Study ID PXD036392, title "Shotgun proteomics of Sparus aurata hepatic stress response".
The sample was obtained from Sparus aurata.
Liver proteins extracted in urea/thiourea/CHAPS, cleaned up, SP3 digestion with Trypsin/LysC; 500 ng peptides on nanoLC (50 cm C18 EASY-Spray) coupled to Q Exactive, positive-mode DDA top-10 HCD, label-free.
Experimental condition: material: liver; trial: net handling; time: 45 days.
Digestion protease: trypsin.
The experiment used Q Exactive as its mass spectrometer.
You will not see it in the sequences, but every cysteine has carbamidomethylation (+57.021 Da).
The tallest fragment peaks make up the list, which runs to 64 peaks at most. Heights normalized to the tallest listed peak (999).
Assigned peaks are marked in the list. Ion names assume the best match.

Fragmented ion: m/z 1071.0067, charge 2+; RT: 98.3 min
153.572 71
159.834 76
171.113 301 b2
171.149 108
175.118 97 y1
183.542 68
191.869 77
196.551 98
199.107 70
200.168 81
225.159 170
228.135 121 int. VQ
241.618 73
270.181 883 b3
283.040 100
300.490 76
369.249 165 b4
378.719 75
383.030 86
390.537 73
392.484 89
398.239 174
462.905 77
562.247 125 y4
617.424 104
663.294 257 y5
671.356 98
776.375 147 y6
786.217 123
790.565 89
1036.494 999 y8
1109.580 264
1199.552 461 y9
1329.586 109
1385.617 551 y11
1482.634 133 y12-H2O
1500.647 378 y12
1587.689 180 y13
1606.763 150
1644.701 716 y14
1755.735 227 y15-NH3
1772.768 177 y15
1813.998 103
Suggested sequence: GLVVQGSN[Deamidated]GEYPYLTEEER
How sure: very strong, 99%
Runners-up: n/a
PTMs: deamidation on N8
Chemical formula: C93H141N23O35
Theoretical neutral mass: 2139.9960 Da
Precursor error: +1.3 ppm